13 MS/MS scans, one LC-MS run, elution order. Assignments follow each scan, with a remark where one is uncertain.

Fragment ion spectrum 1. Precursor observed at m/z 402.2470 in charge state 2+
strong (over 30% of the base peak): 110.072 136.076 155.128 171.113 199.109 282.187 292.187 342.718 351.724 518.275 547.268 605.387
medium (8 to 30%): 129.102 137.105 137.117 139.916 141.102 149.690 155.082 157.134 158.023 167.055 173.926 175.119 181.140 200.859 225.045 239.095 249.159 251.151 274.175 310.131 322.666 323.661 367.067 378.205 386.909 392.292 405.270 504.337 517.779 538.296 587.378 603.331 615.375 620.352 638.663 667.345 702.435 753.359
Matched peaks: {"y1+ +K[Label:13C(6)15N(2)]": 155.13, "y2+ +H": 292.19, "y3+ +I": 405.27, "y4+ +V": 504.34, "y5+ +T": 605.39, "y6+ +P": 702.44, "y6++": 351.72, "b2+ +TP": 199.11, "y1-H2O+": 137.12, "y2-H2O+": 274.18, "y5-H2O+": 587.38, "y6-H2O++": 342.72, "a2+": 171.11, "imm. H": 110.07}
Candidate: TPTVIHK[Label:13C(6)15N(2)]
Match confidence: near certain
PTMs: a heavy SILAC label on K7
Species: Homo sapiens
Residues whose order the peaks leave open: none

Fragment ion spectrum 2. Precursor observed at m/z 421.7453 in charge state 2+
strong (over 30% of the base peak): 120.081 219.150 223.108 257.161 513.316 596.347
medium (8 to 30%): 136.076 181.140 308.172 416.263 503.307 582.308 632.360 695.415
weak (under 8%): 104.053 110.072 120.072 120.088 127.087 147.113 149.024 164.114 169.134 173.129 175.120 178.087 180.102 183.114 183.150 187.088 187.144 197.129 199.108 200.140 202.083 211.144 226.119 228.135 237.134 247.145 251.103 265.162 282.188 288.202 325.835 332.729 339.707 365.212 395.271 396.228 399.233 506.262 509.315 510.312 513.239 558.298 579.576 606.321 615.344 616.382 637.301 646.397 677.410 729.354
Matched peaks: {"y1+ +R[Label:13C(6)]": 181.14, "y2+ +T": 282.19, "y3+ +I": 395.27, "y4+ +N": 509.32, "y5+ +S": 596.35, "y6+ +V": 695.42, "b2+ +FV": 247.15, "y1-NH3+": 164.11, "y2-NH3+": 265.16, "y6-H2O+": 677.41, "a2+": 219.15, "int(NI-CO)": 200.14, "int(SN)": 202.08, "int(NI)": 228.14, "imm. F": 120.08}
Candidate: FVSNITR[Label:13C(6)]
Match confidence: near certain
PTMs: a heavy SILAC label on R7
Species: Homo sapiens
Residues whose order the peaks leave open: none

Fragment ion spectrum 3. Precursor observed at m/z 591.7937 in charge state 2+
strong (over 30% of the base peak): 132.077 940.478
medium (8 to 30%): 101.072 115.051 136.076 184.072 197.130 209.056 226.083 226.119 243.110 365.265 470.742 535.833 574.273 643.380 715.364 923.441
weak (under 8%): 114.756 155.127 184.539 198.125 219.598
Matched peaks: {"y5+": 715.36, "y7+ +PQ": 940.48, "y7++": 470.74, "b2+ +NQ": 243.11, "y7-NH3+": 923.44, "b2-NH3+": 226.08, "int(QP-CO)": 198.13, "int(QP)": 226.12, "imm. Q": 101.07}
Candidate: NQPQFQQMR[Label:13C(6)]
Match confidence: toss-up

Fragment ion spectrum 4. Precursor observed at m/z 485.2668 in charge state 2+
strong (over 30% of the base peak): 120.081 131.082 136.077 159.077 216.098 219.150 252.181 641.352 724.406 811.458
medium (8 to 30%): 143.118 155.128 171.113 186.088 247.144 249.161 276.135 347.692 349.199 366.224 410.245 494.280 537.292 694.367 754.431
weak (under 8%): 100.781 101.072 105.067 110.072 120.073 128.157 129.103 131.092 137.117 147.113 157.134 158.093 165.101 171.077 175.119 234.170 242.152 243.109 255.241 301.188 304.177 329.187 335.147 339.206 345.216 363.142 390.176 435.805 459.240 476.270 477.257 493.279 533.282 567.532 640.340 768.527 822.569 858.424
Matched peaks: {"y1+ +K[Label:13C(6)15N(2)]": 155.13, "y2+ +P": 252.18, "y3+ +N": 366.22, "y4+ +Q": 494.28, "y5+ +F": 641.35, "y6+ +L": 754.43, "y7+ +G": 811.46, "b2+ +SA": 159.08, "b3+ +G": 216.10, "y1-H2O+": 137.12, "y2-H2O+": 234.17, "y3-NH3+": 349.20, "y4-H2O+": 476.27, "y4-NH3+": 477.26, "a2+": 131.08, "int(GL-CO)": 143.12, "int(GL)": 171.11, "int(AGL)": 242.15, "int(QN)": 243.11, "int(FQ)": 276.14, "int(FQN)": 390.18, "imm. Q": 101.07, "imm. F": 120.08}
Candidate: SAGLFQNPK[Label:13C(6)15N(2)]
Match confidence: near certain
PTMs: a heavy SILAC label on K9
Species: Homo sapiens
Residues whose order the peaks leave open: S1-A2

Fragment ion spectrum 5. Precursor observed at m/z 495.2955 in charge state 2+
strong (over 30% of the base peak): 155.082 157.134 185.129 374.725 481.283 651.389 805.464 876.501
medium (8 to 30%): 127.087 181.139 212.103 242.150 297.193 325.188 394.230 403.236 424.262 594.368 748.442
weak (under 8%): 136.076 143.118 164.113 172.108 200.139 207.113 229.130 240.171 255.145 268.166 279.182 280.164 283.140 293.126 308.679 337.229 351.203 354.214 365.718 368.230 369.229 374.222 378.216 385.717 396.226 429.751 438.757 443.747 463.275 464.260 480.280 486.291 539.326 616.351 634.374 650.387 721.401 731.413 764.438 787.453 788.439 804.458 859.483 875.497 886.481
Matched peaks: {"y1+ +R[Label:13C(6)]": 181.14, "y3+ +GV": 337.23, "y4+ +S": 424.26, "y5+ +G": 481.28, "y6+ +L": 594.37, "y7+ +G": 651.39, "y8+ +P": 748.44, "y8++": 374.73, "y9+ +G": 805.46, "y9++": 403.24, "y10+ +A": 876.50, "y10++": 438.76, "b2+ +IA": 185.13, "b3+ +G": 242.15, "b5+ +PG": 396.23, "y1-NH3+": 164.11, "y5-H2O+": 463.28, "y5-NH3+": 464.26, "y8-NH3+": 731.41, "y8-H2O++": 365.72, "y9-H2O+": 787.45, "y9-NH3+": 788.44, "y9-H2O++": 394.23, "y10-H2O++": 429.75, "b5-H2O+": 378.22, "a2+": 157.13, "a5+": 368.23, "prec-H2O++": 486.29, "int(GP-CO)": 127.09, "int(GP)": 155.08, "int(GPG)": 212.10, "int(PGL)": 268.17, "int(AGPG)": 283.14, "int(GPGL)": 325.19}
Candidate: IAGPGLGSGVR[Label:13C(6)]
Match confidence: near certain
PTMs: a heavy SILAC label on R11
Species: Homo sapiens
Residues whose order the peaks leave open: G9-V10

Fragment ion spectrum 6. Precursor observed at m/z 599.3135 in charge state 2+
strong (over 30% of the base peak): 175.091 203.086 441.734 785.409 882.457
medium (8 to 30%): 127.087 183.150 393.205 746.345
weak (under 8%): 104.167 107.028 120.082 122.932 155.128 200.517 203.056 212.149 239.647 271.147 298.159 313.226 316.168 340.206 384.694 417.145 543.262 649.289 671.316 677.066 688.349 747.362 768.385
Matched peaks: {"y1+ +K[Label:13C(6)15N(2)]": 155.13, "y2+ +G": 212.15, "y3+ +Q": 340.21, "y6+ +NSF": 688.35, "y7+ +P": 785.41, "y7++": 393.21, "y8+ +P": 882.46, "y8++": 441.73, "b2+ +AM": 203.09, "b3+ +L": 316.17, "y6-NH3+": 671.32, "y7-NH3+": 768.39, "y7-NH3++": 384.69, "b3-H2O+": 298.16, "a2+": 175.09, "imm. F": 120.08}
Candidate: AMLPPNSFQGK[Label:13C(6)15N(2)]
Match confidence: near certain
PTMs: a heavy SILAC label on K11
Species: Homo sapiens
Residues whose order the peaks leave open: A1-M2, N6-F8

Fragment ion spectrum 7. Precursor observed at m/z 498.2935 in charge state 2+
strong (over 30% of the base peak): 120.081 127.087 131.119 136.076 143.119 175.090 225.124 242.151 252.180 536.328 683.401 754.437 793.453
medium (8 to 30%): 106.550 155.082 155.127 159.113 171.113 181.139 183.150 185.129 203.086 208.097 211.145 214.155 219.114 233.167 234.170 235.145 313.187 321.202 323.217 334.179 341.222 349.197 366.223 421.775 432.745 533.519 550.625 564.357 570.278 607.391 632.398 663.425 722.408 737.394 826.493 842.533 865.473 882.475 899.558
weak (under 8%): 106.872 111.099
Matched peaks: {"y1+ +K[Label:13C(6)15N(2)]": 155.13, "y2+ +P": 252.18, "y3+ +N": 366.22, "y5+ +GL": 536.33, "y6+ +F": 683.40, "y7+ +A": 754.44, "b2+ +LQ": 242.15, "b3+ +A": 313.19, "y2-H2O+": 234.17, "y3-NH3+": 349.20, "y8-NH3+": 865.47, "b2-NH3+": 225.12, "a2+": 214.16, "imm. F": 120.08}
Candidate: LQAFGLNPK[Label:13C(6)15N(2)]
Match confidence: near certain
PTMs: a heavy SILAC label on K9
Species: Homo sapiens
Residues whose order the peaks leave open: L1-Q2, G5-L6

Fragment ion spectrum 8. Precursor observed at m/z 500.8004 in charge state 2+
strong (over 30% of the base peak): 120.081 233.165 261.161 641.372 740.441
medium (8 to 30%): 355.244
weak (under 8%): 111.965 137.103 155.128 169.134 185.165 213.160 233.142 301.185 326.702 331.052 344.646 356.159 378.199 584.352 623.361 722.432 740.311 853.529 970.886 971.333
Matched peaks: {"y1+ +K[Label:13C(6)15N(2)]": 155.13, "y3+ +SL": 355.24, "y5+ +TQ": 584.35, "y6+ +G": 641.37, "y7+ +V": 740.44, "y8+ +L": 853.53, "b2+ +FL": 261.16, "y6-H2O+": 623.36, "y7-H2O+": 722.43, "a2+": 233.17, "int(LV-CO)": 185.17, "int(LV)": 213.16, "imm. F": 120.08}
Candidate: FLVGTQSLK[Label:13C(6)15N(2)]
Match confidence: near certain
PTMs: a heavy SILAC label on K9
Species: Homo sapiens
Residues whose order the peaks leave open: T5-Q6, S7-L8

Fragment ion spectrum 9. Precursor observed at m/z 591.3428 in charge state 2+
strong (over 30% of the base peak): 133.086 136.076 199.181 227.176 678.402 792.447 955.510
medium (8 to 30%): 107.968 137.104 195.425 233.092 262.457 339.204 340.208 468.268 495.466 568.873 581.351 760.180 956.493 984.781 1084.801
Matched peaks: {"y3+ +GQK[Label:13C(6)15N(2)]": 340.21, "y4+ +Q": 468.27, "y5+ +L": 581.35, "y6+ +P": 678.40, "y7+ +N": 792.45, "y8+ +Y": 955.51, "b2+ +IL": 227.18, "a2+": 199.18, "int(PLQ)": 339.20, "imm. Y": 136.08}
Candidate: ILYNPLQGQK[Label:13C(6)15N(2)]
Match confidence: near certain
PTMs: a heavy SILAC label on K10
Species: Homo sapiens
Residues whose order the peaks leave open: G8-K10

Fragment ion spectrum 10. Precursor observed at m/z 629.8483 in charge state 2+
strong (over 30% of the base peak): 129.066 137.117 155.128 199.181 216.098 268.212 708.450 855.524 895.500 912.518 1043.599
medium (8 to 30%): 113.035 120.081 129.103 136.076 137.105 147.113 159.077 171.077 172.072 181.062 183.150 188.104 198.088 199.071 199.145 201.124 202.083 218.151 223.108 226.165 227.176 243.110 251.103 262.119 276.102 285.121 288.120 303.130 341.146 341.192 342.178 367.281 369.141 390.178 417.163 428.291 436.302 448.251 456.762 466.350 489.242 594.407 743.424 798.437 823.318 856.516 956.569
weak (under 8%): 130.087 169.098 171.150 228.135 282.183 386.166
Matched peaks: {"y1+ +K[Label:13C(6)15N(2)]": 155.13, "y2+ +L": 268.21, "y3+ +V": 367.28, "y4+ +V": 466.35, "y5+ +Q": 594.41, "y6+ +N": 708.45, "y7+ +F": 855.52, "y8+ +T": 956.57, "y9+ +S": 1043.60, "b2+ +TN": 216.10, "b3+ +S": 303.13, "y1-H2O+": 137.12, "b2-H2O+": 198.09, "b2-NH3+": 199.07, "b3-H2O+": 285.12, "b4-H2O+": 386.17, "a2+": 188.10, "int(NQV)": 342.18, "int(FNQ)": 390.18, "imm. F": 120.08}
Candidate: TNSTFNQVVLK[Label:13C(6)15N(2)]
Match confidence: near certain
PTMs: a heavy SILAC label on K11
Species: Homo sapiens
Residues whose order the peaks leave open: T1-N2

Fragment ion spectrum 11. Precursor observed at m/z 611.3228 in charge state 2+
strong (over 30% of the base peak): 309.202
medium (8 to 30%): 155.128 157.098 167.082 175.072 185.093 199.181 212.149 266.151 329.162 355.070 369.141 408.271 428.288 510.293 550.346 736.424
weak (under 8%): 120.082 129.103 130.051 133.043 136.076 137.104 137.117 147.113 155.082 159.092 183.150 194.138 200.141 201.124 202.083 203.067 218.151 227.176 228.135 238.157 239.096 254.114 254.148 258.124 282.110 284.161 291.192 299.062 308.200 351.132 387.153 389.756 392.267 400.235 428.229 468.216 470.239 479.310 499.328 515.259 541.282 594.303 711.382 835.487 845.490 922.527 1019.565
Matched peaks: {"y1+ +K[Label:13C(6)15N(2)]": 155.13, "y2+ +G": 212.15, "y3+ +P": 309.20, "y4+ +V": 408.27, "y5+ +A": 479.31, "y6+ +A": 550.35, "y7+ +W": 736.42, "y8+ +V": 835.49, "y9+ +S": 922.53, "y10++ +P": 510.29, "b2+ +DS": 203.07, "b4+ +PS": 387.15, "y1-H2O+": 137.12, "y2-H2O+": 194.14, "y3-H2O+": 291.19, "b3-H2O+": 282.11, "b4-H2O+": 369.14, "a2+": 175.07, "int(PG)": 155.08, "int(SP-CO)": 157.10, "int(SP-H2O)": 167.08, "int(SP)": 185.09, "int(VPG)": 254.15, "int(WA)": 258.12, "int(PSV-H2O)": 266.15, "int(PSV)": 284.16, "int(WAA)": 329.16, "int(VWAA)": 428.23, "int(PSVW)": 470.24, "int(PSVWA)": 541.28, "imm. W": 159.09}
Candidate: DSPSVWAAVPGK[Label:13C(6)15N(2)]
Match confidence: near certain
PTMs: a heavy SILAC label on K12
Species: Homo sapiens
Residues whose order the peaks leave open: D1-S2

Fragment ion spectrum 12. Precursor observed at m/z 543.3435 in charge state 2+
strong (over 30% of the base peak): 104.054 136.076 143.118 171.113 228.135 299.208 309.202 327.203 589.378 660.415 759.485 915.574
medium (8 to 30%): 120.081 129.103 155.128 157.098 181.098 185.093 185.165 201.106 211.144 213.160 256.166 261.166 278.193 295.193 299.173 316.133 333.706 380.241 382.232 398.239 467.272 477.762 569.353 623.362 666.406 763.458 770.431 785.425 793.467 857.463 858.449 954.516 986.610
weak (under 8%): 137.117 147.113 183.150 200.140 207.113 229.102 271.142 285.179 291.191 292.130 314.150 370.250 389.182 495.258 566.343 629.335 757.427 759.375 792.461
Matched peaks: {"y2+ +PR[Label:13C(6)]": 278.19, "y5+ +PTL": 589.38, "y5++": 295.19, "y6+ +A": 660.42, "y7+ +V": 759.49, "y9+ +GV": 915.57, "y10+ +A": 986.61, "b2+ +VA": 171.11, "b3+ +G": 228.14, "b4+ +V": 327.20, "y2-NH3+": 261.17, "a2+": 143.12, "a3+": 200.14, "a4+": 299.21, "int(GV-CO)": 129.10, "int(GV)": 157.10, "int(LP-CO)": 183.15, "int(LP)": 211.14, "int(GVV)": 256.17}
Candidate: VAGVVAPTLPR[Label:13C(6)]
Match confidence: near certain
PTMs: a heavy SILAC label on R11
Species: Homo sapiens
Residues whose order the peaks leave open: P7-L9, P10-R11

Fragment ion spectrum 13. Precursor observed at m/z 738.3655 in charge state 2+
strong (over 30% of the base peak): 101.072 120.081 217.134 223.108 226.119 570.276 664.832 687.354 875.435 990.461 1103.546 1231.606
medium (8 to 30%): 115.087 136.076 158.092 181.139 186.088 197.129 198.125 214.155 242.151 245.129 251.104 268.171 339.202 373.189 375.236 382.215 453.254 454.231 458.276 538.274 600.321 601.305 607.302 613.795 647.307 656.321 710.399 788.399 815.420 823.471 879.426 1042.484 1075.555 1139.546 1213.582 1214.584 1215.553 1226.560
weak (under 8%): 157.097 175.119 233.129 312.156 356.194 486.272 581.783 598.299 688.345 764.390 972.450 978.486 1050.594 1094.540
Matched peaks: {"y1+ +R[Label:13C(6)]": 181.14, "y2+ +S": 268.17, "y3+ +N": 382.22, "y4+ +A": 453.25, "y5+ +F": 600.32, "y6+ +S": 687.35, "y7+ +T": 788.40, "y8+ +S": 875.44, "y9+ +D": 990.46, "y10+ +L": 1103.55, "y11+ +Q": 1231.61, "y12++ +P": 664.83, "b2+ +FP": 245.13, "b3+ +Q": 373.19, "b4+ +L": 486.27, "b5+ +D": 601.31, "y9-H2O+": 972.45, "y11-NH3+": 1214.58, "y11-H2O++": 607.30, "y12-NH3++": 656.32, "a2+": 217.13, "a4+": 458.28, "int(AN-CO)": 158.09, "int(AN)": 186.09, "int(PQ-CO)": 198.13, "int(QL-CO)": 214.16, "int(PQ)": 226.12, "int(QL)": 242.15, "int(PQL)": 339.20, "int(PQLD)": 454.23, "imm. Q": 101.07, "imm. F": 120.08}
Candidate: FPQLDSTSFANSR[Label:13C(6)]
Match confidence: near certain
PTMs: a heavy SILAC label on R13
Species: Homo sapiens
Residues whose order the peaks leave open: none

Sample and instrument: Biological source: Homo sapiens. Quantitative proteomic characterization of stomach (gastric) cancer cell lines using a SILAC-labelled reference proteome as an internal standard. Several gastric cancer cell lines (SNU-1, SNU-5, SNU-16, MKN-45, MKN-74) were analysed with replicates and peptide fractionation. Conditions of this sample: strain: MKN-74; material: cells; health: stomach cancer; fraction: fraction 7. The enzyme used for digestion was trypsin. The mass spectrometer used was Q Exactive, with HCD as the fragmentation method.